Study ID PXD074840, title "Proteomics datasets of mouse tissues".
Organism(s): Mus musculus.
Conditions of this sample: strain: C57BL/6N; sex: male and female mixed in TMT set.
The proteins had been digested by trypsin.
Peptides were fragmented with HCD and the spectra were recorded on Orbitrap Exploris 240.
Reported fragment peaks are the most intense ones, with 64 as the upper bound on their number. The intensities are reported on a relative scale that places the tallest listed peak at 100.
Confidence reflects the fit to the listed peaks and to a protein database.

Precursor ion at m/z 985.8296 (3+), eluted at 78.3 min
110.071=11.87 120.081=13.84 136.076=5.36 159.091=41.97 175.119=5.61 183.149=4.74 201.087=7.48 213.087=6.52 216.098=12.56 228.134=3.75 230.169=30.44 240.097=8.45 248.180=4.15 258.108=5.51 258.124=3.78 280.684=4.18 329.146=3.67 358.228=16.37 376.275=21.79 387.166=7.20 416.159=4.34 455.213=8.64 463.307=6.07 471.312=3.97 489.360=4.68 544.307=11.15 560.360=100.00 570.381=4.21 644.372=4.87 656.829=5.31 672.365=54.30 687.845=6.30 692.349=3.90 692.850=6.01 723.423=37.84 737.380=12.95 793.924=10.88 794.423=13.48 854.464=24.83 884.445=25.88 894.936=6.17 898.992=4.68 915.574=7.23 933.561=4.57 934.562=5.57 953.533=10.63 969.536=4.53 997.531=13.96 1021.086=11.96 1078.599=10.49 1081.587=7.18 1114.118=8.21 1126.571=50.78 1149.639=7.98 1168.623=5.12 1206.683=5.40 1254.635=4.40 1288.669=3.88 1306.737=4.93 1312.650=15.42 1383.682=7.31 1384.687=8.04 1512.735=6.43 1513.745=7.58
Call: [TMT6plex]-QWQPDIEWAEQFSGAVMYPSK[TMT6plex] (confidence 0.99)
Molecular formula: C131[13C]8H201N29[15N]2O38S
Monoisotopic mass: 2954.4679 Da
Backbone bonds with an ion: 17 of 20
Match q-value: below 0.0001
Protein match: NADH dehydrogenase [ubiquinone] iron-sulfur protein 2, mitochondrial (Ndufs2, Q91WD5)
Residues: 36-56
Neutral mass: 2954.467 Da
Residues the ladder does not order: P4-D5, Q11-F12, G14-A15
Ions assigned:
ion	m/z
y1	376.28
y2	463.31
y3	560.36
y3^2	280.68
y4	723.42
y5	854.46
y6	953.53
y8	1081.59
y9	1168.62
b1	358.23
b2	544.31
b3	672.37
b5	884.45
b6	997.53
b7	1126.57
b8	1312.65
b9	1383.68
b10	1512.74
a3	644.37
a6	969.54
int. AE	201.09
int. PD	213.09
int. SGA	216.10
int. GAV	228.13
int. EQ-H2O	240.10
int. EQ	258.11
int. WA	258.12
int. AEQ	329.15
int. EWA	387.17
int. PDIE	455.21
immonium F	120.08
immonium Y	136.08
immonium W	159.09
cleaved tag	230.17
b9 iso1	1384.69
b10 iso1	1513.75